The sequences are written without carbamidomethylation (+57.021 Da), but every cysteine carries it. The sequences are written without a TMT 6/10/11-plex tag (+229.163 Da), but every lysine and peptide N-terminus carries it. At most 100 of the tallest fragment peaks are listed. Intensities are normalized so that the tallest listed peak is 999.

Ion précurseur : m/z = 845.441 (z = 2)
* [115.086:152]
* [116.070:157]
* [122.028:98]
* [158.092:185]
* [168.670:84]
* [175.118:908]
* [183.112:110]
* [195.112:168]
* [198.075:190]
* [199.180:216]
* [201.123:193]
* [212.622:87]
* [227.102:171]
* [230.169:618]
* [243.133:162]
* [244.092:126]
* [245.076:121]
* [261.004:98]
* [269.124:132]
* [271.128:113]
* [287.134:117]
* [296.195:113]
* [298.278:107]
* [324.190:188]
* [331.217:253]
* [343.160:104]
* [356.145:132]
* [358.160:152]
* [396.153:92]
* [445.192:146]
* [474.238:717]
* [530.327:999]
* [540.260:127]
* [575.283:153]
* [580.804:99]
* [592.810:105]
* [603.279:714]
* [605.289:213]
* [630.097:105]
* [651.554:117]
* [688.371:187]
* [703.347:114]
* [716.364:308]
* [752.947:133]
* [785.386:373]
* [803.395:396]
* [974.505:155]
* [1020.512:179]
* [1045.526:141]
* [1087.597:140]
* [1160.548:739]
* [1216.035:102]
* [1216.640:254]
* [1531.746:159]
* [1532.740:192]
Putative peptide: EDEISLEDLIER
P(correct): 99%
PTMs: only the fixed ones
Source protein: Zinc finger CCCH domain-containing protein 15 (ZC3H15, Q8WU90)
Position in protein: 227-238
Order not fixed by the main ion series: E1-D2, L6-E7, L9-E11
Peak labels: 175.118 = y1, 530.327 = y4, 974.505 = y8, 1087.597 = y9, 1216.640 = y10, 474.238 = b2, 603.279 = b3, 716.364 = b4, 803.395 = b5, 1045.526 = b7, 1160.548 = b8, 158.092 = y1-17, 287.134 = y2-17, 785.386 = b5-18, 331.217 = a1, 575.283 = a3, 688.371 = a4, 183.112 = IS-18 internal, 201.123 = IS internal, 243.133 = EI internal, 245.076 = DE internal, 358.160 = DEI internal, 445.192 = DEIS internal, 230.169 = intact tag

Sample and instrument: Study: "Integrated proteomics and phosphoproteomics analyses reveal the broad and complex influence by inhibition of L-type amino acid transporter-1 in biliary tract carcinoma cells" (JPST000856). Sample organism: Homo sapiens. Conditions of this sample: strain: KKU-100; material: biliary tract cancer cells; extract: whole proteome. Enzyme used for proteolysis: trypsin. Note that the instrument was Q Exactive.